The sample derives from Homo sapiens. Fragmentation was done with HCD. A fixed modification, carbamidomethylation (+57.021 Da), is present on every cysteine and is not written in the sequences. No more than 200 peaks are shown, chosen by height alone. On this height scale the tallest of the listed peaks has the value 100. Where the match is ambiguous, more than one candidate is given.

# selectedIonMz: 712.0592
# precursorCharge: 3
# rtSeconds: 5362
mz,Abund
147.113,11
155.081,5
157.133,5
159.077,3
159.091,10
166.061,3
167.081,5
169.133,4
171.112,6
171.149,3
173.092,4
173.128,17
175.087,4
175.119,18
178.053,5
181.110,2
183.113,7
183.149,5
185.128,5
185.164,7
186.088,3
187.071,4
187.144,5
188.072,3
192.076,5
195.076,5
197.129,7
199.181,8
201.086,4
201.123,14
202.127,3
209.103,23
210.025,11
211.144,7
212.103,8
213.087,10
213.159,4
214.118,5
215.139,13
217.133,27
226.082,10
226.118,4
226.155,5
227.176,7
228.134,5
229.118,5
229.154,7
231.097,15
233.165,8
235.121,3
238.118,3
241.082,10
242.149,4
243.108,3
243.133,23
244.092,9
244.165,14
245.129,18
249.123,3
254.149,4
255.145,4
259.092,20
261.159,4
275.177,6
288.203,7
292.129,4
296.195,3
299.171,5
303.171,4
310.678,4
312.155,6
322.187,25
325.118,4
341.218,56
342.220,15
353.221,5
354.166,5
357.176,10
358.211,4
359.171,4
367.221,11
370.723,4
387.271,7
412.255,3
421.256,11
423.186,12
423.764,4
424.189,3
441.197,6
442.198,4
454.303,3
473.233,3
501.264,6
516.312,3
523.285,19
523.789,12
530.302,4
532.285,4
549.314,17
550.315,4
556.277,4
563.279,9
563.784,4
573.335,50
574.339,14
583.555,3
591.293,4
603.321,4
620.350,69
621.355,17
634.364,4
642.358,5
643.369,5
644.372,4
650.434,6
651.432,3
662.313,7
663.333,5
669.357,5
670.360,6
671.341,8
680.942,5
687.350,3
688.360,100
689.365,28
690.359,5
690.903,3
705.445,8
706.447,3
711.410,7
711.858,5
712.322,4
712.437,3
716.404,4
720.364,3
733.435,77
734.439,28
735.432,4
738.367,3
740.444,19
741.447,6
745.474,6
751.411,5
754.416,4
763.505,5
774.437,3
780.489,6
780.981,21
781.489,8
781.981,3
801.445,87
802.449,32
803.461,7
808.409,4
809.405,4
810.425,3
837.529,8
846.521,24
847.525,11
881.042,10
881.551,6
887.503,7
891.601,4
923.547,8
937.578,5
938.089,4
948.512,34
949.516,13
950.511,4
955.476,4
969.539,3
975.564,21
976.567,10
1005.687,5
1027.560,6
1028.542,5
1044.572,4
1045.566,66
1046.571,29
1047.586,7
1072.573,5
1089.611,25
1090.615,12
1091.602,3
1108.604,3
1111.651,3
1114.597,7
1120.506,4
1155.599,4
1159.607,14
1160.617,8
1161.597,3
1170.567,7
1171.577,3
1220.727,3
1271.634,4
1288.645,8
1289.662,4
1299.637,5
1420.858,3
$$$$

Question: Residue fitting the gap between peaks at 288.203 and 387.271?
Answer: The residue mass of valine (V) is 99.068, which matches the gap of 99.068.

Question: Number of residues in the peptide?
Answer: A total of 19 residues.

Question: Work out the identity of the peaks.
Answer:
ion	m/z
int. AI-CO	157.133
int. GE-CO	159.077
y1	175.119
a2	181.110
int. AI	185.128
int. LV-CO	185.164
int. GE	187.071
int. II-CO	199.181
int. LN(deam)-CO	201.123
int. LN(deam)-CO 13C	202.127
b2	209.103
int. NP	212.103
int. LV	213.159
int. IE-CO	215.139
int. PF-CO	217.133
int. EN-H2O	226.082
int. II	227.176
int. VQ	228.134
int. LN(deam)	229.118
int. FL-CO	233.165
int. IE	243.133
int. EN	244.092
int. PF	245.129
int. FL	261.159
y2	288.203
int. VQA	299.171
b6 2+	310.678
b3	322.187
int. LVQ	341.218
int. LVQ 13C	342.220
int. IEN	357.176
int. PFL	358.211
int. NPF	359.171
b7 2+	367.221
y3	387.271
int. LVQA	412.255
b4	421.256
b8 2+	423.764
y4	516.312
y9 2+	523.285
y9 2+ 13C	523.789
b5-NH3	532.285
b5	549.314
b5 13C	550.315
y5	573.335
y5 13C	574.339
b6-NH3	603.321
b6	620.350
b6 13C	621.355
y6-NH3	671.341
y6	688.360
y6 13C	689.365
a7	705.445
a7 13C	706.447
b7-NH3	716.404
b7	733.435
b7 13C	734.439
y7	801.445
y7 13C	802.449
b8	846.521
b8 13C	847.525
y8	948.512
y8 13C	949.516
y8 13C2	950.511
b9	975.564
b9 13C	976.567
y9-H2O	1027.560
y9-NH3	1028.542
y9	1045.566
y9 13C	1046.571
b10-NH3	1072.573
b10	1089.611
b10 13C	1090.615
y10	1159.607
y10 13C	1160.617
y11-NH3	1271.634
y11	1288.645

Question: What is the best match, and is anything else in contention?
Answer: AHLVQAIIENPFLN(deam)GEVIR (confidence 0.99)

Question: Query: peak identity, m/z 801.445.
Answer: The peak at m/z 801.445 belongs to y7, i.e. the last 7 residues (LNGEVIR), charge 1+.